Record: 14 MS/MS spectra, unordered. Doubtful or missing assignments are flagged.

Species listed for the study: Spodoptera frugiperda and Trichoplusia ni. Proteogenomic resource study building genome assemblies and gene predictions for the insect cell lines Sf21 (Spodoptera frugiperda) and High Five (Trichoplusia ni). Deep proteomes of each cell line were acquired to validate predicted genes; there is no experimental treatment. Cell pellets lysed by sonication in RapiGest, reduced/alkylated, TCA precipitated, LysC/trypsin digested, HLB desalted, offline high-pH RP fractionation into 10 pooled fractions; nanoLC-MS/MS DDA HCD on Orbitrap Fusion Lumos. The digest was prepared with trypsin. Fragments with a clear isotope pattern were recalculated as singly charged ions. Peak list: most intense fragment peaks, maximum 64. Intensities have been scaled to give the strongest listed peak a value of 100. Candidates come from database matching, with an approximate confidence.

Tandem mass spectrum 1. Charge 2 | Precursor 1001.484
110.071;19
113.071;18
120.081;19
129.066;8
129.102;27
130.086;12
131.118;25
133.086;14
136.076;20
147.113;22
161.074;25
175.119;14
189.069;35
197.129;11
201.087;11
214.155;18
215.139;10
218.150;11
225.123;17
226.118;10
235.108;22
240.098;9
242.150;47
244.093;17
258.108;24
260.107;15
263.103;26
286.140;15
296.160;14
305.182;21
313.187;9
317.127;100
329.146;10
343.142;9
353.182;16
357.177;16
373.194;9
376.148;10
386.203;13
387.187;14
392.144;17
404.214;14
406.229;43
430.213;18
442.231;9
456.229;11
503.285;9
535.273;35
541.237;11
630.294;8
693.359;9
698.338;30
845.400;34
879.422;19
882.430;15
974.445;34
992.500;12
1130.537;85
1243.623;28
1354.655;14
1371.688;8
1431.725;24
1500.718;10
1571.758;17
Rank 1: GMQLAEQLGVEFYETSAK isolated at M+1
Certainty: 0.99
Elemental formula: C88H137N21O30S
Observed mass: 2000.953 Da (M+1 peak)
Order not shown by the fragments: G1-M2, G9-V10
Marked peaks: 147.11 y1 +K, 218.15 y2 +A, 305.18 y3 +S, 406.23 y4 +T, 535.27 y5 +E, 698.34 y6 +Y, 845.40 y7 +F, 974.45 y8 +E, 1130.54 y10 +GV, 1243.62 y11 +L, 1371.69 y12 +Q, 1500.72 y13 +E, 1571.76 y14 +A, 189.07 b2 +GM, 317.13 b3 +Q, 430.21 b4 +L, 630.29 b6 +AE, 129.10 y1-H2O, 130.09 y1-NH3, 1354.66 y12-NH3, 161.07 a2, 201.09 int. AE, 214.16 int. QL-CO, 240.10 int. EQ-H2O, 242.15 int. QL, 258.11 int. EQ, 260.11 int. MQ, 286.14 int. GVE, 313.19 int. QLA, 329.15 int. AEQ, 442.23 int. QLAE, 120.08 immonium F, 136.08 immonium Y

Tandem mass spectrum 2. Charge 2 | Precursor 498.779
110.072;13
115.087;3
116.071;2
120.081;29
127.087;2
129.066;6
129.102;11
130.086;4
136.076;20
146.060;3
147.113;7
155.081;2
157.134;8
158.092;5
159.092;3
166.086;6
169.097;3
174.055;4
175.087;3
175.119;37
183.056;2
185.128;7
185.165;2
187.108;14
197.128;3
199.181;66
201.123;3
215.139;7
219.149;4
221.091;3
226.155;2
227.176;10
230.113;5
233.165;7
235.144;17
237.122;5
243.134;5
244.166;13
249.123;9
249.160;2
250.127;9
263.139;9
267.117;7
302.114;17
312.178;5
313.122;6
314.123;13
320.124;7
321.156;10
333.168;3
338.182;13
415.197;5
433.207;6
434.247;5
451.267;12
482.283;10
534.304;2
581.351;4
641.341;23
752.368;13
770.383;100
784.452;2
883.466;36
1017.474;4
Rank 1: IIEW(kyn)IYR
Certainty: 0.90
Elemental formula: C48H73N11O12
Observed mass: 995.543 Da
Order not shown by the fragments: none
Marked peaks: 175.12 y1 +R, 338.18 y2 +Y, 451.27 y3 +I, 641.34 y4 +W(kyn), 770.38 y5 +E, 883.47 y6 +I, 227.18 b2 +II, 158.09 y1-NH3, 321.16 y2-NH3, 752.37 y5-H2O, 199.18 a2, 215.14 int. IE-CO, 243.13 int. IE, 302.11 int. EW(kyn)-H2O, 320.12 int. EW(kyn), 415.20 int. IEW(kyn)-H2O, 433.21 int. IEW(kyn), 136.08 immonium Y, 159.09 immonium W

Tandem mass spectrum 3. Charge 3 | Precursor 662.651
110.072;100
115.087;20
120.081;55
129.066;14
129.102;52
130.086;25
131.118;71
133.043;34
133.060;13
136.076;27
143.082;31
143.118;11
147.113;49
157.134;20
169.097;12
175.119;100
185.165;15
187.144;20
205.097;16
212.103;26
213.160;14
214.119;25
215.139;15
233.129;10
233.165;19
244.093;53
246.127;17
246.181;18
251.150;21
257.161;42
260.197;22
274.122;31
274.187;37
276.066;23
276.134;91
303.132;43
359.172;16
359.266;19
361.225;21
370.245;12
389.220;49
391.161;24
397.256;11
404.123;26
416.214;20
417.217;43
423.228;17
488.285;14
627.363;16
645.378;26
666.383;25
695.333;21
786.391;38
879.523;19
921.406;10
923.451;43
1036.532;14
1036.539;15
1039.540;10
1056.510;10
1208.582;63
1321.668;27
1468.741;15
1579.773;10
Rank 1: LC(cam)DQFIGDLHC(cam)ASAHLK isolated at M+1
Certainty: 0.99
Elemental formula: C85H133N25O26S2
Observed mass: 1984.931 Da (M+1 peak)
Order not shown by the fragments: L1-C2, D3-Q4, G7-D8, C11-A14
Marked peaks: 147.11 y1 +K, 260.20 y2 +L, 397.26 y3 +H, 786.39 y7, 923.45 y8 +H, 1036.54 y9 +L, 1208.58 y11 +GD, 1321.67 y12 +I, 1468.74 y13 +F, 274.12 b2 +LC(cam), 129.10 y1-H2O, 130.09 y1-NH3, 1579.77 y14-NH3, 246.13 a2, 389.22 int. QFI, 391.16 int. DQF, 404.12 int. C(cam)DQ, 110.07 immonium H, 120.08 immonium F, 133.04 immonium C(cam)

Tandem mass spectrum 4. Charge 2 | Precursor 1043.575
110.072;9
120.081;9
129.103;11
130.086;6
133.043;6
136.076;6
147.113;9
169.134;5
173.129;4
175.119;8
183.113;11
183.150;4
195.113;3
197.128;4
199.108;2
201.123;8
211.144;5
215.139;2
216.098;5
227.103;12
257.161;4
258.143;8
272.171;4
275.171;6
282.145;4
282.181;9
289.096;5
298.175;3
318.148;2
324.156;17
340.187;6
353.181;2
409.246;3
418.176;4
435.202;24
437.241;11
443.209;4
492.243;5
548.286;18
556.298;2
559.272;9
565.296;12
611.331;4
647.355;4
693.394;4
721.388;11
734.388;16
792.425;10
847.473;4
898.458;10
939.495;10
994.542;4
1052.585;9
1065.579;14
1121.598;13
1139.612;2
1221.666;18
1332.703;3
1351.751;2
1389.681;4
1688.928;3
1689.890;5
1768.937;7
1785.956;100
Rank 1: VTVPPELQGVAFISVLC(cam)QK isolated at M+1
Certainty: 0.99
Elemental formula: C95H157N23O27S
Observed mass: 2085.135 Da (M+1 peak)
Order not shown by the fragments: V1-T2, P4-Q8, G9-V10
Marked peaks: 147.11 y1 +K, 275.17 y2 +Q, 435.20 y3 +C(cam), 548.29 y4 +L, 647.36 y5 +V, 734.39 y6 +S, 847.47 y7 +I, 994.54 y8 +F, 1065.58 y9 +A, 1221.67 y11 +GV, 611.33 y11^2, 1785.96 y16, 201.12 b2 +VT, 1351.75 b13, 129.10 y1-H2O, 130.09 y1-NH3, 257.16 y2-H2O, 258.14 y2-NH3, 418.18 y3-NH3, 1332.70 y12-NH3, 1768.94 y16-NH3, 183.11 b2-H2O, 282.18 b3-H2O, 173.13 a2, 169.13 int. VP-CO, 195.11 int. PP, 197.13 int. VP, 199.11 int. PE-CO, 227.10 int. PE, 289.10 int. C(cam)Q, 298.18 int. TVP, 324.16 int. PPE, 340.19 int. PEL, 437.24 int. PPEL, 565.30 int. PPELQ, 120.08 immonium F, 133.04 immonium C(cam)

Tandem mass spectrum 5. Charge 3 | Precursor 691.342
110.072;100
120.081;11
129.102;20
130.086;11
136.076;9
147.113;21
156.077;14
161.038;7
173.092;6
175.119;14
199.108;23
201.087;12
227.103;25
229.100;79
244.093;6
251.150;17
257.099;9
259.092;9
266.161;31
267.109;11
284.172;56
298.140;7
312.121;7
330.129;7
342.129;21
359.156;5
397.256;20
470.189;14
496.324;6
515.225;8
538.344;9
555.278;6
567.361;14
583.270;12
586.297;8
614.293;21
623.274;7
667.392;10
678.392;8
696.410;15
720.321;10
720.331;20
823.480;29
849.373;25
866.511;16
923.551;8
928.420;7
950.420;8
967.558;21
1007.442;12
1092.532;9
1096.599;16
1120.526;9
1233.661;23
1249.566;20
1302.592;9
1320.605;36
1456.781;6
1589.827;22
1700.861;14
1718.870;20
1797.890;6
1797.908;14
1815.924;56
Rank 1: C(pyrocam)LPEDQLHETGLEAVIHK
Certainty: 0.75
Lower-ranked matches: another sequence or form (prob. 0.25)
Observed mass: 2071.004 Da
Marked peaks: 147.11 y1 +K, 284.17 y2 +H, 397.26 y3 +I, 496.32 y4 +V, 567.36 y5 +A, 696.41 y6 +E, 866.51 y8 +GL, 967.56 y9 +T, 1096.60 y10 +E, 1233.66 y11 +H, 1589.83 y14 +DQL, 1718.87 y15 +E, 1815.92 y16 +P, 129.10 y1-H2O, 130.09 y1-NH3, 266.16 y2-H2O, 678.39 y6-H2O, 1456.78 y13-H2O, 1700.86 y15-H2O, 1797.91 y16-H2O, 229.10 a2, 173.09 int. EA-CO, 199.11 int. PE-CO, 201.09 int. EA, 227.10 int. PE, 244.09 int. DQ, 251.15 int. LH, 267.11 int. HE, 342.13 int. PED, 470.19 int. PEDQ, 583.27 int. PEDQL, 720.33 int. PEDQLH, 110.07 immonium H

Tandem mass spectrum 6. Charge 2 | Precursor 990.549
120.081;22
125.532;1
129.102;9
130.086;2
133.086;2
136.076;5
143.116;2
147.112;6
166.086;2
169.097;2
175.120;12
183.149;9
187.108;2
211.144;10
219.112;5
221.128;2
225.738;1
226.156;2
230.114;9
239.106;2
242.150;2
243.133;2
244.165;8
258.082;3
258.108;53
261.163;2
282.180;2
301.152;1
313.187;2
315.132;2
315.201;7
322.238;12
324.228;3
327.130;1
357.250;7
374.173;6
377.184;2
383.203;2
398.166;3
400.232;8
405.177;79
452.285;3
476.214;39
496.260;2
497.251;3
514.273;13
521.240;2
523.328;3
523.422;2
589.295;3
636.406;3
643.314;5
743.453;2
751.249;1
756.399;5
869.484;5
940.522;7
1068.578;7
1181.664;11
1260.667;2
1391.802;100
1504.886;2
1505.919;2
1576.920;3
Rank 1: (fo)-TGAFALPILQALLENPQR
Certainty: 0.90
Elemental formula: C90H146N24O26
Observed mass: 1979.083 Da
Order not shown by the fragments: T1-A3, P7-I8, P16-Q17
Marked peaks: 175.12 y1 +R, 400.23 y3 +PQ, 514.27 y4 +N, 643.31 y5 +E, 756.40 y6 +L, 869.48 y7 +L, 940.52 y8 +A, 1068.58 y9 +Q, 1181.66 y10 +L, 1391.80 y12 +PI, 1504.89 y13 +L, 258.11 b3 +(fo)-TGA, 405.18 b4 +F, 476.21 b5 +A, 589.30 b6 +L, 383.20 y3-NH3, 496.26 y4-H2O, 497.25 y4-NH3, 230.11 a3, 377.18 a4, 183.15 int. LP-CO, 211.14 int. LP, 219.11 int. AF, 242.15 int. LQ, 243.13 int. LE, 282.18 int. ALP, 313.19 int. LQA, 324.23 int. LPI, 452.29 int. PILQ, 523.33 int. PILQA, 636.41 int. PILQAL, 120.08 immonium F

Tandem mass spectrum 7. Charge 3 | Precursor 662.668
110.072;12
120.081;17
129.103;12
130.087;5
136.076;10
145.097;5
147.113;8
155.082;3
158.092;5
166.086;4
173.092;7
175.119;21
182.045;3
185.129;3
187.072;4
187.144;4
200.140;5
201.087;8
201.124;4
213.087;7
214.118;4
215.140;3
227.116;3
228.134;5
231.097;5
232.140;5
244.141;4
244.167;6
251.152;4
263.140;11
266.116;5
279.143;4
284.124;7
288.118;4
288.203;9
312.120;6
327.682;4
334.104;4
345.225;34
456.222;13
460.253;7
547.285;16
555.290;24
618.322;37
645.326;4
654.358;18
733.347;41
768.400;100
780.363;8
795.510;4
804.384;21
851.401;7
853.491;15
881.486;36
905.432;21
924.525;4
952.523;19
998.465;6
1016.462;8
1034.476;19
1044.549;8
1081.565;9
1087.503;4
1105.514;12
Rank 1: SRPDVVNIAETADASDLGR
Certainty: 0.99
Elemental formula: C81H136N26O32
Observed mass: 1984.982 Da
Specificity: one end was not made by the enzyme
Order not shown by the fragments: S1-R2, P3-D4
Marked peaks: 175.12 y1 +R, 232.14 y2 +G, 345.23 y3 +L, 460.25 y4 +D, 547.29 y5 +S, 618.32 y6 +A, 733.35 y7 +D, 804.38 y8 +A, 905.43 y9 +T, 1034.48 y10 +E, 1105.51 y11 +A, 244.14 b2 +SR, 456.22 b4 +PD, 555.29 b5 +V, 654.36 b6 +V, 327.68 b6^2, 768.40 b7 +N, 881.49 b8 +I, 952.52 b9 +A, 1081.57 b10 +E, 158.09 y1-NH3, 1016.46 y10-H2O, 1087.50 y11-H2O, 227.12 b2-NH3, 853.49 a8, 924.53 a9, 145.10 int. TA-CO, 155.08 int. TA-H2O, 173.09 int. TA, 185.13 int. IA, 187.07 int. AD, 200.14 int. NI-CO, 201.09 int. AE, 213.09 int. PD, 214.12 int. VN, 228.13 int. NI, 231.10 int. ET, 288.12 int. TAD

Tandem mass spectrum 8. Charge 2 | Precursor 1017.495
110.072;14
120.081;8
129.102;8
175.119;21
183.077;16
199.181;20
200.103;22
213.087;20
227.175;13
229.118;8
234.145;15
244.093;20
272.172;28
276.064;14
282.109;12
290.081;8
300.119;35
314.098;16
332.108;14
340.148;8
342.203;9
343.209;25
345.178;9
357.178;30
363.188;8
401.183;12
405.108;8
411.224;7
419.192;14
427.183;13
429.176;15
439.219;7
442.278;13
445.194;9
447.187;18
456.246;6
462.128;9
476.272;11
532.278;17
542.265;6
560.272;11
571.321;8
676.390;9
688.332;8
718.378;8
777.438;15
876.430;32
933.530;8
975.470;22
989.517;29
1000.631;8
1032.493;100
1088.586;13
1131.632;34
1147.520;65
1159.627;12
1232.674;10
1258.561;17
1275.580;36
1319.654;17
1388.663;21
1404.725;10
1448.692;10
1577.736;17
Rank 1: QDLVEEC(cam)AVLGTQWTGAR isolated at M+1
Certainty: 0.99
Elemental formula: C86H137N25O30S
Observed mass: 2032.975 Da (M+1 peak)
Order not shown by the fragments: Q1-D2, G11-A17
Marked peaks: 175.12 y1 +R, 876.43 y8, 989.52 y9 +L, 1088.59 y10 +V, 1159.63 y11 +A, 1319.65 y12 +C(cam), 1448.69 y13 +E, 1577.74 y14 +E, 244.09 b2 +QD, 357.18 b3 +L, 456.25 b4 +V, 340.15 b3-NH3, 439.22 b4-NH3, 342.20 int. LVE

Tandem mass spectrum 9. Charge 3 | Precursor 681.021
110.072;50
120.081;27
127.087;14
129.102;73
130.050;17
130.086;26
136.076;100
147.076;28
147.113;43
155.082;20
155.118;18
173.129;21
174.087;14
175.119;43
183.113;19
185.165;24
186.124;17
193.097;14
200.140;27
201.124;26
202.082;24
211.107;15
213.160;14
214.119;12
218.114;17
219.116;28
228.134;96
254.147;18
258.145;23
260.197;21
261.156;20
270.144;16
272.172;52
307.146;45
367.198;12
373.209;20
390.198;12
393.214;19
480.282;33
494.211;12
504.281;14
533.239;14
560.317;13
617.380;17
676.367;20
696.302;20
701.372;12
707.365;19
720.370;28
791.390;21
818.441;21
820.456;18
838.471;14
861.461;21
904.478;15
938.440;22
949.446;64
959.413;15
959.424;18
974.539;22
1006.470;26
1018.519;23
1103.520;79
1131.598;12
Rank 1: ETKPPTAIVPGPGVYC(cam)PEK isolated at M+1
Certainty: 0.90
Elemental formula: C92H146N22O28S
Observed mass: 2040.041 Da (M+1 peak)
Order not shown by the fragments: E1-I8, P12-V14, P17-E18
Marked peaks: 147.11 y1 +K, 373.21 y3 +PE, 533.24 y4 +C(cam), 696.30 y5 +Y, 949.45 y8 +PGV, 1006.47 y9 +G, 1103.52 y10 +P, 838.47 b8, 129.10 y1-H2O, 130.09 y1-NH3, 258.15 y2-H2O, 820.46 b8-H2O, 270.14 int. PTA, 367.20 int. PPTA, 480.28 int. PPTAI, 136.08 immonium Y

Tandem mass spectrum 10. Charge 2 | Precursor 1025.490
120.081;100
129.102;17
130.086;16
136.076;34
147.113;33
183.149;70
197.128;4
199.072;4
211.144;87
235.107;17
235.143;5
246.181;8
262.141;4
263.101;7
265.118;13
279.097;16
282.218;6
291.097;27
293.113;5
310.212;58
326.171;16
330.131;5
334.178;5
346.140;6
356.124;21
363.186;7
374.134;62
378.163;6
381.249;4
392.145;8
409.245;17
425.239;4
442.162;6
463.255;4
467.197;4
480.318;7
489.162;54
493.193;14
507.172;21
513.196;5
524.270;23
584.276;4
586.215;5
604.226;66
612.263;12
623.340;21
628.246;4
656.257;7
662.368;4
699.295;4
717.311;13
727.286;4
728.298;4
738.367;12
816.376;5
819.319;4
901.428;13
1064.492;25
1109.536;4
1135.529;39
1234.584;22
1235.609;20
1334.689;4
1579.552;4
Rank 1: (fo)-DFTDPLVVAYYDVDYVK
Certainty: 0.90
Elemental formula: C97H136N18O31
Observed mass: 2048.965 Da
Order not shown by the fragments: D1-F2
Marked peaks: 147.11 y1 +K, 246.18 y2 +V, 409.25 y3 +Y, 524.27 y4 +D, 623.34 y5 +V, 738.37 y6 +D, 901.43 y7 +Y, 1064.49 y8 +Y, 1135.53 y9 +A, 291.10 b2 +(fo)-DF, 392.15 b3 +T, 507.17 b4 +D, 604.23 b5 +P, 717.31 b6 +L, 816.38 b7 +V, 129.10 y1-H2O, 130.09 y1-NH3, 374.13 b3-H2O, 489.16 b4-H2O, 586.22 b5-H2O, 699.30 b6-H2O, 263.10 a2, 183.15 int. PL-CO, 211.14 int. PL, 235.11 int. AY, 279.10 int. YD, 310.21 int. PLV, 326.17 int. DPL, 330.13 int. DVD, 334.18 int. VAY, 378.16 int. YDV, 425.24 int. DPLV, 442.16 int. YYD, 480.32 int. PLVVA, 493.19 int. YDVD, 513.20 int. AYYD, 120.08 immonium F, 136.08 immonium Y

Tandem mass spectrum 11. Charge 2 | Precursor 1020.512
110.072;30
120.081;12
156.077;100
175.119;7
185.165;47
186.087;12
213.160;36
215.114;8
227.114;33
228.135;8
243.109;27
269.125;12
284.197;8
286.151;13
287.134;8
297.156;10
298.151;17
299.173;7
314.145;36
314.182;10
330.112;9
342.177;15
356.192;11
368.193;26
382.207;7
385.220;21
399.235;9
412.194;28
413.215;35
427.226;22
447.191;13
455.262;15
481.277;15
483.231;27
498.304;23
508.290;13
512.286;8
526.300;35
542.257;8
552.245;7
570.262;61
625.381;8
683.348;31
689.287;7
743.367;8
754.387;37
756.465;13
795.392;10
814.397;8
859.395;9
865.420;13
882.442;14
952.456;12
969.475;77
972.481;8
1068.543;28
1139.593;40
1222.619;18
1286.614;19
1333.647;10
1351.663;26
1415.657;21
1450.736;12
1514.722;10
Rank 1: LVAGGGAVEM(ox)AVSQALSANAAH
Certainty: 0.99
Elemental formula: C85H142N26O30S
Observed mass: 2039.009 Da
Specificity: one end was not made by the enzyme
Order not shown by the fragments: L1-V2, M10-A11
Marked peaks: 156.08 y1 +H, 227.11 y2 +A, 298.15 y3 +A, 412.19 y4 +N, 483.23 y5 +A, 570.26 y6 +S, 683.35 y7 +L, 754.39 y8 +A, 882.44 y9 +Q, 969.48 y10 +S, 1068.54 y11 +V, 1286.61 y13 +M(ox)A, 1415.66 y14 +E, 1514.72 y15 +V, 213.16 b2 +LV, 284.20 b3 +A, 455.26 b6 +GGG, 526.30 b7 +A, 972.48 b11, 865.42 y9-NH3, 952.46 y10-NH3, 1222.62 y13-CH4SO, 1351.66 y14-CH4SO, 1450.74 y15-CH4SO, 508.29 b7-H2O, 185.17 a2, 498.30 a7, 186.09 int. AN, 228.14 int. VAG, 243.11 int. AGGG, 269.13 int. SQA-H2O, 287.13 int. SQA, 447.19 int. AVEM(ox), 110.07 immonium H

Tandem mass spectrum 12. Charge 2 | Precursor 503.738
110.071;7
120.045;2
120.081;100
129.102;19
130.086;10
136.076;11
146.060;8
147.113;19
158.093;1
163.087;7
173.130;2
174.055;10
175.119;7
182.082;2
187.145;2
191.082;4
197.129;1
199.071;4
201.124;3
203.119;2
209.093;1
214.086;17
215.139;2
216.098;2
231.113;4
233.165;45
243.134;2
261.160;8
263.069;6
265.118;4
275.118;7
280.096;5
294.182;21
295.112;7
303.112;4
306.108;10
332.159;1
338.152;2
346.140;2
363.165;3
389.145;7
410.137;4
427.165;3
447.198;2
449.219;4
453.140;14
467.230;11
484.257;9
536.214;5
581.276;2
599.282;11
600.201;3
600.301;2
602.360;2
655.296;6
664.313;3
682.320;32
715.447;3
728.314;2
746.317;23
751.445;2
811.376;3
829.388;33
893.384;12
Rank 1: LFM(ox)DW(kyn)FK
Certainty: 0.90
Elemental formula: C49H67N9O12S
Observed mass: 1005.461 Da
Order not shown by the fragments: none
Marked peaks: 147.11 y1 +K, 294.18 y2 +F, 484.26 y3 +W(kyn), 599.28 y4 +D, 746.32 y5 +M(ox), 893.38 y6 +F, 447.20 y6^2, 261.16 b2 +LF, 129.10 y1-H2O, 130.09 y1-NH3, 467.23 y3-NH3, 581.28 y4-H2O, 682.32 y5-CH4SO, 728.31 y5-H2O, 829.39 y6-CH4SO, 233.17 a2, 263.07 int. M(ox)D, 295.11 int. FM(ox), 306.11 int. DW(kyn), 338.15 int. W(kyn)F, 410.14 int. FM(ox)D, 120.08 immonium F

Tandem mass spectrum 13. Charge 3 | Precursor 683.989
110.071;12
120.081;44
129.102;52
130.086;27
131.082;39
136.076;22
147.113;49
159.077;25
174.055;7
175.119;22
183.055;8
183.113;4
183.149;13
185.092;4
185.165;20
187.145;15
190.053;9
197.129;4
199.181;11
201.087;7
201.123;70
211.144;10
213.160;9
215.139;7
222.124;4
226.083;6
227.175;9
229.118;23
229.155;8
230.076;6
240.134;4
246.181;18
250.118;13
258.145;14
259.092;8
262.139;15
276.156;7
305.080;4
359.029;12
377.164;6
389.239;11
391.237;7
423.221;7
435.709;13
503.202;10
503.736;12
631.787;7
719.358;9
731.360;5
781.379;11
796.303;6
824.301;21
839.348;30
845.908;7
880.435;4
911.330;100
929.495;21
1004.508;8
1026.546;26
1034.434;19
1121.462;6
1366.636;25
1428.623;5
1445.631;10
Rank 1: DLMGPLMDLPPIDQTEVK with a calcium ion in place of two protons (+37.947 Da) (unlocalised)
Certainty: 0.40
Lower-ranked matches: another sequence or form (prob. 0.60)
Observed mass: 2048.945 Da
Marked peaks: 147.11 y1 +K, 246.18 y2 +V, 719.36 y6, 929.50 y8 +PI, 1026.55 y9 +P, 845.91 y15^2, 229.12 b2 +DL, 911.33 b8, 1121.46 b10 +LP, 129.10 y1-H2O, 130.09 y1-NH3, 229.16 y2-NH3, 1428.62 b13-H2O, 201.12 a2, 423.22 int. PPID

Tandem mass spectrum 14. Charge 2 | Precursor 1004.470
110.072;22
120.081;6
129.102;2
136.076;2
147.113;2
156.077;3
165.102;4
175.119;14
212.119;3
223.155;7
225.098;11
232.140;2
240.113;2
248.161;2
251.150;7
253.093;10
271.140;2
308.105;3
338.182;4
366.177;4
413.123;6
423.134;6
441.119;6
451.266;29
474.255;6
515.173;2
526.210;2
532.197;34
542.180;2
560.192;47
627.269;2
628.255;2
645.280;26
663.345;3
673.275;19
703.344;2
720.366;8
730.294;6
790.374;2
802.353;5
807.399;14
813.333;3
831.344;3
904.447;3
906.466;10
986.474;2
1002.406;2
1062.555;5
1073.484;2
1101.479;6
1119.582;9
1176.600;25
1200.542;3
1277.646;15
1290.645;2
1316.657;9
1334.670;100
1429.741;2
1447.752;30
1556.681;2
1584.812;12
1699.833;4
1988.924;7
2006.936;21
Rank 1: FC(cam)DHIGTGGGVVSGPDLYR isolated at M+1
Certainty: 0.99
Elemental formula: C87H131N25O28S
Observed mass: 2006.925 Da (M+1 peak)
Order not shown by the fragments: F1-C2, P15-D16
Marked peaks: 175.12 y1 +R, 338.18 y2 +Y, 451.27 y3 +L, 663.35 y5 +PD, 720.37 y6 +G, 807.40 y7 +S, 906.47 y8 +V, 1062.56 y10 +GV, 1119.58 y11 +G, 1176.60 y12 +G, 1277.65 y13 +T, 1334.67 y14 +G, 1447.75 y15 +I, 1584.81 y16 +H, 1699.83 y17 +D, 308.11 b2 +FC(cam), 423.13 b3 +D, 560.19 b4 +H, 673.28 b5 +I, 730.29 b6 +G, 831.34 b7 +T, 1002.41 b10 +GGG, 1101.48 b11 +V, 1200.54 b12 +V, 1556.68 b16, 703.34 y6-NH3, 790.37 y7-NH3, 1316.66 y14-H2O, 1429.74 y15-H2O, 542.18 b4-H2O, 813.33 b7-H2O, 532.20 a4, 645.28 a5, 1073.48 a11, 2006.94 precursor, 223.16 int. HI-CO, 225.10 int. DH-CO, 251.15 int. HI, 253.09 int. DH, 271.14 int. GGGV, 366.18 int. DHI, 413.12 int. C(cam)DH, 526.21 int. C(cam)DHI, 110.07 immonium H, 120.08 immonium F, 136.08 immonium Y